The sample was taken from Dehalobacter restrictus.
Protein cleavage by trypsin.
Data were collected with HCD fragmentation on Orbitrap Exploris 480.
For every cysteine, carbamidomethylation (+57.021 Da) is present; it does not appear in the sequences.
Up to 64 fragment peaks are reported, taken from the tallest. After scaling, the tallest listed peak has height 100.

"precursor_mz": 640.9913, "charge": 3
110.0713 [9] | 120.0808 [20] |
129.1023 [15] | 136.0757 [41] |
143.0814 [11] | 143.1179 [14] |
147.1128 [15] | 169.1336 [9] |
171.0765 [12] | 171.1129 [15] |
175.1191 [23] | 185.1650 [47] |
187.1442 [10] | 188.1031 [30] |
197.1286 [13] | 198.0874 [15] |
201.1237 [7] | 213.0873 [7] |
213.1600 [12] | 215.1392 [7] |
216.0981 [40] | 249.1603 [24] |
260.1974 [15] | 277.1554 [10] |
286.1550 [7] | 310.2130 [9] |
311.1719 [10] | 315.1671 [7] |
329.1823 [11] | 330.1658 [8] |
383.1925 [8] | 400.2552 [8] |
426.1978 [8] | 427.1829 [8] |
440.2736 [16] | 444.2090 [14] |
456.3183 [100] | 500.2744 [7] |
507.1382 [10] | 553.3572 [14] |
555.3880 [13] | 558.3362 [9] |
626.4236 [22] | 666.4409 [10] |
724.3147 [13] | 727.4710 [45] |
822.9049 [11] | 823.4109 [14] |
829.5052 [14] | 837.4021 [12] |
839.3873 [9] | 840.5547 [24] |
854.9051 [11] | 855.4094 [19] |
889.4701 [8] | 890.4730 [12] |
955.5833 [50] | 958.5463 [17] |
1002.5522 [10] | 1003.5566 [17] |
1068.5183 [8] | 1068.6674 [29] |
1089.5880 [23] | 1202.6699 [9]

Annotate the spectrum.
y1 (147.1128), y3 (440.2736), y4 (553.3572), y5 (666.4409), y6 (829.5052), y7 (958.5463), y8 (1089.5880), y9 (1202.6699), y13++ (854.9051), b2 (213.1600), y1-H2O (129.1023), y13-CH4SO++ (822.9049), a2 (185.1650), internal DDM[Oxidation]E (507.1382), Imm-H (110.0713), Imm-Y (136.0757), y13-CH4SO++ isotope (823.4109), y13++ isotope (855.4094)

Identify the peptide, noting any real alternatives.
IVDDM[Oxidation]ELMEYLIHRK
How sure: 0.99
Also possible: none

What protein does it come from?
PceT protein (pceT, Q6EXA6), residues 216 to 230 (shared; other genes: 1).

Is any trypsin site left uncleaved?
The missed-cleavage count is 1, with no cut after R14.

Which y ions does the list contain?
y1, y3, y4, y5, y6, y7, y8, y9 and y13.